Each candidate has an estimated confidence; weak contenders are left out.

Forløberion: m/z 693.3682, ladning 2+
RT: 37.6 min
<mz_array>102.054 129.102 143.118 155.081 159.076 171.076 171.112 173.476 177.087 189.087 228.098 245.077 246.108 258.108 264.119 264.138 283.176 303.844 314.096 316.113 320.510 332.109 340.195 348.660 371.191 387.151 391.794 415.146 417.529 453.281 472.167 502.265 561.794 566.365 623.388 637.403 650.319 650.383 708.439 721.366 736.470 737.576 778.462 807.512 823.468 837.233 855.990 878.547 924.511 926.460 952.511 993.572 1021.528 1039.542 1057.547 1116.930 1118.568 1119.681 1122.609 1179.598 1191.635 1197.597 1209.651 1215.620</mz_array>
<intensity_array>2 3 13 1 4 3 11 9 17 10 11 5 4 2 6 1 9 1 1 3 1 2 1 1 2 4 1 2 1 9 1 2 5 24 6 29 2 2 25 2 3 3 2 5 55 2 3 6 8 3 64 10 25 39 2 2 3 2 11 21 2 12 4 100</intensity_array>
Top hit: VAPGKGILAADESTG (high, 98%)
Modified residues: none; Formula: C59H100N16O22; Share of listed intensity explained: 42%; Source protein: Fructose-bisphosphate aldolase A (ALDOA, P04075); Position in protein: 24-38; Species: Homo sapiens; Stretches of unproven order: V1-A2, G4-K5, G6-I7, T14-G15
Peak labels:
imm E	102.054
a2	143.118
y2-H2O	159.076
b2	171.112
y2	177.087
y3-H2O	246.108
int. AAD	258.108
y3	264.119
int. PGK	283.176
int. DES-H2O	314.096
int. ADE	316.113
int. DES	332.109
int. PGKG	340.195
int. LAAD	371.191
int. AADE	387.151
b5	453.281
int. PGKGIL	566.365
b7	623.388
b8	736.470
b9	807.512
b10	878.547
b11	993.572
y12	1118.568
b12	1122.609
b13-H2O	1191.635
b13	1209.651
y13	1215.620

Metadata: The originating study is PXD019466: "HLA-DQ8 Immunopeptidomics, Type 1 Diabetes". The sample originates from Homo sapiens. Conditions of this sample: material: B lymphoblastoid cells (EBV-transformed), HLA-DQ8 immunopurified peptides; extract: anti-HLA-DQ immunoaffinity, acid elution. Protease digestion: not performed. Instrument used: Orbitrap Fusion.